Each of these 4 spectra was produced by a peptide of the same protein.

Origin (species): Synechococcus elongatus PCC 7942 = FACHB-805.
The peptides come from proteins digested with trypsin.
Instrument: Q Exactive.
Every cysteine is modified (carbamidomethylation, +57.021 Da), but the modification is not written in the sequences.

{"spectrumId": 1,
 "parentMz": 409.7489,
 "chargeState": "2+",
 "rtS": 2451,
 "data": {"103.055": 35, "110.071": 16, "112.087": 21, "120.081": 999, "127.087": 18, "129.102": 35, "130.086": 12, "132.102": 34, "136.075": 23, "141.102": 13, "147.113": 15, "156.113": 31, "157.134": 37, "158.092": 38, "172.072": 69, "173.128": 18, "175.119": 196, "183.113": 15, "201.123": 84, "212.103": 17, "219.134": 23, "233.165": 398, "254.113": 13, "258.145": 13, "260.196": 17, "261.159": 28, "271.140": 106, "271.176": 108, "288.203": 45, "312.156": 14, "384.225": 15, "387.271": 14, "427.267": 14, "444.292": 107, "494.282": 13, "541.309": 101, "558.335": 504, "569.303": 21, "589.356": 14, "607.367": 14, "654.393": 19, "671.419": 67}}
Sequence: FINGVLR
P(correct): 0.99
Fragment assignments:
ion	m/z
y1	175.119
y2	288.203
y3	387.271
y4	444.292
y5	558.335
y6	671.419
b2	261.159
y1-NH3	158.092
y2-NH3	271.176
y4-NH3	427.267
y5-NH3	541.309
y6-NH3	654.393
a2	233.165
internal NG	172.072
internal NGV	271.140
internal INGV	384.225
imm(R-NH3)	112.087
imm(F)	120.081

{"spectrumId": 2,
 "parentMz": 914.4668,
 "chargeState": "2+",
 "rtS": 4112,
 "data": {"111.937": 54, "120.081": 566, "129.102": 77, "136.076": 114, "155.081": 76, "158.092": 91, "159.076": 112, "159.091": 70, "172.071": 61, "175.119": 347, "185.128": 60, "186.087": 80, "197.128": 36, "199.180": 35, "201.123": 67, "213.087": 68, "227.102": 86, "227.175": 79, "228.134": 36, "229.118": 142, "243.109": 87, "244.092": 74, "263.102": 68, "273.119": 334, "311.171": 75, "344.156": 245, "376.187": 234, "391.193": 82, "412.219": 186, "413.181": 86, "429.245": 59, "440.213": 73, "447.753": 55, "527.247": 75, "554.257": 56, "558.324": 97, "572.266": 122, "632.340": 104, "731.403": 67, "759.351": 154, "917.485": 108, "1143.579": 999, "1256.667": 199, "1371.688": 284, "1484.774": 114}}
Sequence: TGNALDLPEWVQLTDR
P(correct): 0.99
Fragment assignments:
ion	m/z
y1	175.119
y3	391.193
y5	632.340
y6	731.403
y7	917.485
y9	1143.579
y10	1256.667
y11	1371.688
y12	1484.774
b2	159.076
b3	273.119
b4	344.156
b6	572.266
y1-NH3	158.092
b5-NH3	440.213
b6-H2O	554.257
internal GN	172.071
internal AL	185.128
internal NA	186.087
internal LD-CO	201.123
internal PE	227.102
internal VQ	228.134
internal LD	229.118
internal GNA	243.109
internal PEW	413.181
imm(W)	159.091

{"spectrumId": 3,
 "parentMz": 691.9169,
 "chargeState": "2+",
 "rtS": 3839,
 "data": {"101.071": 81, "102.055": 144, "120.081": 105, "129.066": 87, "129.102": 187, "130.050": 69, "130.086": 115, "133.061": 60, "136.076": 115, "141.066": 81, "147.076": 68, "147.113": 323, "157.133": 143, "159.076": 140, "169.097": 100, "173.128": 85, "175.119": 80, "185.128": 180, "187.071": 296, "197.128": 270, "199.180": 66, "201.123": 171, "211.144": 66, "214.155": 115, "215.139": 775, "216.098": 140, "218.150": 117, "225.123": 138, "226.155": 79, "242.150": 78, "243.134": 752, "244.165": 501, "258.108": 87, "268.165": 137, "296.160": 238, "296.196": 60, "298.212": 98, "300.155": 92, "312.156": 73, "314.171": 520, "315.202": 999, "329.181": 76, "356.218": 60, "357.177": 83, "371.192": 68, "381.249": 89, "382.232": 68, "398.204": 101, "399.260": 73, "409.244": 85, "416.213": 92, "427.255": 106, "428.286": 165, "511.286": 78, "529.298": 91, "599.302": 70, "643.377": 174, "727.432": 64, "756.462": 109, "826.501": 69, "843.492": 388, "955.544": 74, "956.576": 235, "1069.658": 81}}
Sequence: ELALLSLSQLPAK
P(correct): 0.99
Fragment assignments:
ion	m/z
y1	147.113
y2	218.150
y3	315.202
y4	428.286
y6	643.377
y7	756.462
y8	843.492
y9	956.576
y10	1069.658
b2	243.134
b3	314.171
b4	427.255
b9	955.544
y1-H2O	129.102
y1-NH3	130.086
y2-NH3	201.123
b2-H2O	225.123
b3-H2O	296.160
b4-H2O	409.244
a1	102.055
a2	215.139
a4	399.260
internal LA-CO	157.133
internal PA	169.097
internal LA	185.128
internal LP	211.144
internal QL-CO	214.155
internal SQ	216.098
internal QL	242.150
internal LAL	298.212
internal LSQ	329.181
internal SLSQ	416.213
imm(Q)	101.071

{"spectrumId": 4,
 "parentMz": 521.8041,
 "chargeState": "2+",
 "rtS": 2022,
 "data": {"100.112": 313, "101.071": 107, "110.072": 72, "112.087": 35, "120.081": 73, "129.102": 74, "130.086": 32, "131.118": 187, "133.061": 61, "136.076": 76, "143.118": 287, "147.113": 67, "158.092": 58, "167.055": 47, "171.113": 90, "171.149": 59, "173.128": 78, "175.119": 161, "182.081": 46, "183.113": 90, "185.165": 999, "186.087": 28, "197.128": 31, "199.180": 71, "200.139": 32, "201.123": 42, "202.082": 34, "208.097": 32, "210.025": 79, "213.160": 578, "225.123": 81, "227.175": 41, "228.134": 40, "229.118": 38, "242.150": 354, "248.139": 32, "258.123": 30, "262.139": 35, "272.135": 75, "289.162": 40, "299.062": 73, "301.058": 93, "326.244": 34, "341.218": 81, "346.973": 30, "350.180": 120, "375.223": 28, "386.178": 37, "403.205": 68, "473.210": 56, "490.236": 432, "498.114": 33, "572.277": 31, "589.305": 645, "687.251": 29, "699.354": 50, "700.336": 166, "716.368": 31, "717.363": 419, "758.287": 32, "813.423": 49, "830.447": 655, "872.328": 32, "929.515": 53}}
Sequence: LVLQVSNNR
P(correct): 0.99
Fragment assignments:
ion	m/z
y1	175.119
y2	289.162
y3	403.205
y4	490.236
y5	589.305
y6	717.363
y7	830.447
y8	929.515
b2	213.160
b3	326.244
y1-NH3	158.092
y2-NH3	272.135
y3-NH3	386.178
y4-NH3	473.210
y5-NH3	572.277
y6-H2O	699.354
y6-NH3	700.336
y6-H2O 2+	350.180
y7-NH3	813.423
a2	185.165
internal QV-CO	200.139
internal SN	202.082
internal QV	228.134
internal LQ	242.150
internal VLQ	341.218
imm(Q)	101.071
imm(R-NH3)	112.087

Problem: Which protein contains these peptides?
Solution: Transcription antitermination protein NusB (nusB, Q8GIR7).

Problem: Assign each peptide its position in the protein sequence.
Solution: ELALLSLSQLPAK (9-21), TGNALDLPEWVQLTDR (94-109), LVLQVSNNR (119-127), FINGVLR (190-196).

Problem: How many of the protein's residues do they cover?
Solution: Out of 213 residues, 45; that is 21%.